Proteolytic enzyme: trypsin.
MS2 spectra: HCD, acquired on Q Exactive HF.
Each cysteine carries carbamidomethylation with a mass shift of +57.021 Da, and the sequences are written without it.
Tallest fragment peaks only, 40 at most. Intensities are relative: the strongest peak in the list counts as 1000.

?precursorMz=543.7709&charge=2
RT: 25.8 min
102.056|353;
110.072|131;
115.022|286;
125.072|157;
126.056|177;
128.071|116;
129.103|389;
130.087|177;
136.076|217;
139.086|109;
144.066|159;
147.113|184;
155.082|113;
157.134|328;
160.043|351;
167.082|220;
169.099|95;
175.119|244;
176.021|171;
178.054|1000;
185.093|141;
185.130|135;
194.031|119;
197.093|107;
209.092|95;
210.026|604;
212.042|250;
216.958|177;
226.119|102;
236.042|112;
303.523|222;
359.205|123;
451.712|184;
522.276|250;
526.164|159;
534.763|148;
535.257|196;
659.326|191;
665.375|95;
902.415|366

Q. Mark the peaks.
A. y1 (175.119), y3 (359.205), y4 (522.276), y5 (659.326), y7 (902.415), y7^2 (451.712), b2 (185.130), a2 (157.134), p-H2O^2 (534.763), p-NH3^2 (535.257), immonium E (102.056), immonium H (110.072), immonium Y (136.076)

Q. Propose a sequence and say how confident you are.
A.
  AINEHYSPR	99%

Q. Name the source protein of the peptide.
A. Glycine--tRNA ligase beta subunit (glyS, A0A3D9IRE6, Cohnella phaseoli), residues 429 to 437; it is shared, with other genes numbering 1.

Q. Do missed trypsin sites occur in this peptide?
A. No.

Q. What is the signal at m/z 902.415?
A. The peak at m/z 902.415 is y7: the last 7 residues (NEHYSPR), charge 1+.